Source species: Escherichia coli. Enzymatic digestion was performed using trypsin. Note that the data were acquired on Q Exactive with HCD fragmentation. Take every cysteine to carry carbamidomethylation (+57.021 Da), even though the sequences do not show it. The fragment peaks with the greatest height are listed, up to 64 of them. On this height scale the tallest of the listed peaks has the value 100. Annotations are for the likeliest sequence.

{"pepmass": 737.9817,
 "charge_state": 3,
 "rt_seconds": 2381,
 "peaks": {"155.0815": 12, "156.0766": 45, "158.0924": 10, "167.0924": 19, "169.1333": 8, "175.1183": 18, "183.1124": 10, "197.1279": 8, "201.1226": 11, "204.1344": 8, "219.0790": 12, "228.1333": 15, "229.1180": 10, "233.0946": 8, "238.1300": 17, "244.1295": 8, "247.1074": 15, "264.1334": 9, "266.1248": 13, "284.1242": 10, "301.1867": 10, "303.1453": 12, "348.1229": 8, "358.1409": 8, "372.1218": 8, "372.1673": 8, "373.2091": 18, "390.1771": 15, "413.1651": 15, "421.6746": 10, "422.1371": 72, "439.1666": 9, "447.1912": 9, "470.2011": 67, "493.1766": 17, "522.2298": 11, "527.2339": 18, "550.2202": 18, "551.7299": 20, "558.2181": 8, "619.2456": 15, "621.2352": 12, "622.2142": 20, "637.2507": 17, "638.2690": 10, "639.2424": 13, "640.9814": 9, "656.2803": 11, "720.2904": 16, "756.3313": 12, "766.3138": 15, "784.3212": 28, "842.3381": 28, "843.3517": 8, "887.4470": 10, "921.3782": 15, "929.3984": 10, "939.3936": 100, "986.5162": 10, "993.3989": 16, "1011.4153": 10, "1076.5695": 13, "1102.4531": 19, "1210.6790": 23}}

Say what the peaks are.
y8: 939.3936
b3-NH3: 422.1371
y8^2+: 470.2011
y1: 156.0766
y7: 842.3381
b5-NH3: 622.2142
y9^2+: 551.7299
y9: 1102.4531
y4: 527.2339
b4-NH3: 493.1766
b9-H2O: 993.3989
b6-H2O: 720.2904
y3: 390.1771
int PGEE: 413.1651
y8-H2O: 921.3782
b5: 639.2424
b5-H2O: 621.2352
int PG: 155.0815
int M[+15.9949]A: 219.0790
y2: 303.1453
y5: 656.2803
int EV-CO: 201.1226
b9: 1011.4153
int PGE: 284.1242
int EV: 229.1180
y5-H2O: 638.2690
y7^2+: 421.6746
b3: 439.1666
int M[+15.9949]AEV: 447.1912
a2: 264.1334
int M[+15.9949]AE: 348.1229
y3-H2O: 372.1673
int SGV: 244.1295

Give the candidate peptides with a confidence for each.
QYM[+15.9949]AEVESGVYPGEEHSFH
Probability correct: 99%

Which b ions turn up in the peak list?
b3, b5 and b9.

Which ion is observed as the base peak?
The peak at m/z 939.3936 comes from y8, that is, the last 8 residues (PGEEHSFH), charge 1+.

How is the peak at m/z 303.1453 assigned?
The signal at m/z 303.1453 is annotated y2: the last 2 residues (FH), charge 1+.